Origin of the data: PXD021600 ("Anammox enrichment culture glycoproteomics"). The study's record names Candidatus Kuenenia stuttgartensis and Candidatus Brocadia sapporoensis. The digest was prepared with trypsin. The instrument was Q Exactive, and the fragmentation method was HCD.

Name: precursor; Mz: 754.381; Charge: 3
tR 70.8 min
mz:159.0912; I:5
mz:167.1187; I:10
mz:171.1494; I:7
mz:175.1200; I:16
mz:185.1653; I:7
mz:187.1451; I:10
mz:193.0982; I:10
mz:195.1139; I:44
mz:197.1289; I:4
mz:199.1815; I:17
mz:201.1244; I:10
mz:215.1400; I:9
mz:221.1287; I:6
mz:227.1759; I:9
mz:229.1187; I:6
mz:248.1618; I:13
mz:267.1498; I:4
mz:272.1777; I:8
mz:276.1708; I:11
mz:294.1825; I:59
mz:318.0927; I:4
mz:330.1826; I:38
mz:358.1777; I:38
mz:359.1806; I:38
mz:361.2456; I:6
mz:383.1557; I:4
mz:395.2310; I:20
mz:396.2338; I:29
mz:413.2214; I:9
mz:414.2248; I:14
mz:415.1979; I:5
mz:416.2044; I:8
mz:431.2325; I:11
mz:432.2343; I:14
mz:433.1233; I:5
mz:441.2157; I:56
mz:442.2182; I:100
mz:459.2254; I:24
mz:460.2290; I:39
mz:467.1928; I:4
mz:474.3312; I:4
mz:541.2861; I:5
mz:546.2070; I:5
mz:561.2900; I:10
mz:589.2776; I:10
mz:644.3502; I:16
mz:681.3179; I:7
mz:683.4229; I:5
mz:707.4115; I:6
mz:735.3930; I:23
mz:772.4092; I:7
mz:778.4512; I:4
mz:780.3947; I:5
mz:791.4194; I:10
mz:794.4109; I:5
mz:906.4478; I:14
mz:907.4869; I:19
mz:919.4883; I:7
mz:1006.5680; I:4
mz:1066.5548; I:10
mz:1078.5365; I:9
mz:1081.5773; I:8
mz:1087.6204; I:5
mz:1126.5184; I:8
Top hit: IILTHEAEVEGYDSDDIITK - fairly high, 90%
Calculated monoisotopic mass: 2260.1111 Da
From protein: AAA+ ATPase domain-containing protein (moxR, Q1Q3W6)
Location: 302-321
Species: Kuenenia stuttgartiensis
Neutral mass: 2260.121 Da
Residues whose order the peaks leave open: L3-E6, G11-Y12, S14-D16, T19-K20
Peak assignments:
248.1618,y2
361.2456,y3
474.3312,y4
791.4194,y7
906.4478,y8
1126.5184,y10
227.1759,b2
707.4115,b6
778.4512,b7
907.4869,b8
1006.5680,b9
199.1815,a2